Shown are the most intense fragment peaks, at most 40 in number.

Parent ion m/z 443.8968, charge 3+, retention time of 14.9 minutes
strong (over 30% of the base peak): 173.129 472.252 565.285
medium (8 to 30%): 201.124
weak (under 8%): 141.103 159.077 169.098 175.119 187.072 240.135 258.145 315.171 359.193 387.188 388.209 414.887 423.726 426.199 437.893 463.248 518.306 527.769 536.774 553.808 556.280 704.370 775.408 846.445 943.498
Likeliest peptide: SLGEPAAGEGSAKR (secure, 99%)
Bonds covered: 9 of 13 | Observed mass: 1328.669 Da | Residues whose order the peaks leave open: G8-E9, G10-K13
What each peak is:
y1: 175.119
y5: 518.306
y7: 704.370
y8: 775.408
y8++: 388.209
y9: 846.445
y9++: 423.726
y10: 943.498
y10++: 472.252
y11++: 536.774
y12++: 565.285
y13+++: 414.887
b2: 201.124
b3: 258.145
b4: 387.188
y6-H2O++: 315.171
y10-H2O++: 463.248
y11-H2O++: 527.769
y12-H2O++: 556.280
b3-H2O: 240.135
a2: 173.129
a4: 359.193
p-H2O+++: 437.893
internal-PA-CO: 141.103
internal-SA: 159.077
internal-PA: 169.098
internal-GE: 187.072
internal-PAAGE: 426.199

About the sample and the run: Experimental condition: run type: standard. MS2 fragmentation method: HCD. These are synthetic peptides, not a digest.